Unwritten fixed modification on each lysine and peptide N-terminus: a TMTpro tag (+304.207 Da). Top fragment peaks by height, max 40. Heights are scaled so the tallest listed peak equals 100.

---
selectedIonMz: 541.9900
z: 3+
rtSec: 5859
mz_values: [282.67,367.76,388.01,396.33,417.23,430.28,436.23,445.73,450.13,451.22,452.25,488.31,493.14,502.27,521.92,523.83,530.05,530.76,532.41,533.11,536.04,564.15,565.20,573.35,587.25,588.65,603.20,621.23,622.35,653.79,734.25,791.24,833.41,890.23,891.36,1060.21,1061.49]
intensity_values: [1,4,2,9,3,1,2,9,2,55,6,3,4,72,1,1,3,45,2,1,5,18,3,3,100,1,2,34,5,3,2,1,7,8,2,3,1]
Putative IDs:
1) NEEGVGIGIK (confidence 99%)
PTMs: only the fixed ones; Chemical formula: C59[13C]14H124N14[15N]4O22; Error: -0.4 ppm; Explained intensity: 92%; Cleavages seen: 5 of 9; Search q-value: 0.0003; Residues whose order the peaks leave open: N1-V5
Annotated peaks: y1 451.22; y2 564.15; y3 621.23; y5 791.24; y5++ 396.33; b5 833.41; b5++ 417.23; b6 890.23; b7++ 502.27; b8 1060.21; b8++ 530.76; b9++ 587.25; b7-H2O++ 493.14; y6++ or b6++ 445.73; precursor-H2O+++ 536.04; y1 isotope 452.25; y2 isotope 565.20; y3 isotope 622.35; b6 isotope 891.36

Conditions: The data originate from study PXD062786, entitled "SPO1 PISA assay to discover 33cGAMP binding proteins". The sample comes from Bacillus phage SPO1. The sample: material: phage-infected cell lysate; extract: soluble protein after heat treatment (PISA); multiplexed conditions: buffer control, 3′3′-cGAMP 200 µM, 3′3′-cGG 200 µM; heat gradient 48–58 °C. Protease used: trypsin. Setup: Orbitrap Eclipse, CID. Fragments were measured at unit resolution, so match them within 0.5 m/z.